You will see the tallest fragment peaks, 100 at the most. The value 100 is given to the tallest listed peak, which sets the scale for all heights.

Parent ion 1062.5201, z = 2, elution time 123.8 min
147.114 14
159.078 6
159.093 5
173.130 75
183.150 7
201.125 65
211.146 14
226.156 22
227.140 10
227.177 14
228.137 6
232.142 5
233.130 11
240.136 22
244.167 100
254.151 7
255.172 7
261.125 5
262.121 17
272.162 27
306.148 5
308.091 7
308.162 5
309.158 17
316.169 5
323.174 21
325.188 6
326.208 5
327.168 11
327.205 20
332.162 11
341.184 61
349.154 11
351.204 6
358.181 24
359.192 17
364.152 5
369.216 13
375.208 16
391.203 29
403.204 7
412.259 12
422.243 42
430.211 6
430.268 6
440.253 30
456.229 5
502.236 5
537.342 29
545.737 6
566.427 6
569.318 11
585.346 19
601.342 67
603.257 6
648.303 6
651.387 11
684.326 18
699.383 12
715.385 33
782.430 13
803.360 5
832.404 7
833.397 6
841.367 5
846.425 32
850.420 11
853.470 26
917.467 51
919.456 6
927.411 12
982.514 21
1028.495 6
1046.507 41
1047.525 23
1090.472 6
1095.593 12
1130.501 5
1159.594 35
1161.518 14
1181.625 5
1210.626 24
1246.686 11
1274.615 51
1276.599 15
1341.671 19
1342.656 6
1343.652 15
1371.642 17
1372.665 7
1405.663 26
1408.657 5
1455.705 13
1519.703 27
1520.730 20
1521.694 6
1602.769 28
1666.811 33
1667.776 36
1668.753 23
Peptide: SIASVFNMDLEAMNPIM[+15.9949]PK (more likely than not, 70%); alternatively SIASVFNMDLEAM[+15.9949]NPIMPK (less likely, 25%)
Protein match: Putative vitellogenin-1 (A0A4D5RGV6) | Location: 134-152 | Species: Ixodes scapularis
What each peak is for the first candidate: {"147.114": "y1+", "159.078": "internal-AS", "173.130": "a2+", "183.150": "internal-PI-CO", "201.125": "b2+", "211.146": "internal-PI", "226.156": "y2-H2O+", "227.140": "y2-NH3+", "244.167": "y2+", "254.151": "b3-H2O+", "262.121": "internal-FN", "272.162": "b3+", "325.188": "internal-NPI", "327.205": "y3-CH4SO+", "341.184": "b4-H2O+", "358.181": "internal-PIM[+15.9949]", "359.192": "b4+", "391.203": "y3+", "440.253": "b5-H2O+", "456.229": "internal-MNPI", "537.342": "y5-CH4SO+", "601.342": "y5+", "651.387": "y6-CH4SO+", "715.385": "y6+", "782.430": "y7-CH4SO+", "832.404": "b8-H2O+", "833.397": "b8-NH3+", "846.425": "y7+", "850.420": "b8+", "853.470": "y8-CH4SO+", "917.467": "y8+", "982.514": "y9-CH4SO+", "1028.495": "y9-H2O+", "1046.507": "y9+", "1095.593": "y10-CH4SO+", "1159.594": "y10+", "1210.626": "y11-CH4SO+", "1274.615": "y11+", "1341.671": "y12-CH4SO+", "1405.663": "y12+", "1455.705": "y13-CH4SO+", "1519.703": "y13+", "1602.769": "y14-CH4SO+"}

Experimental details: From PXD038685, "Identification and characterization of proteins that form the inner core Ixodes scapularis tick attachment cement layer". Species listed for the study: Ixodes scapularis and Oryctolagus cuniculus. Sample conditions: extract: urea protein extract, trypsin digest. Protease for the digest: trypsin. Instrument: Q Exactive HF.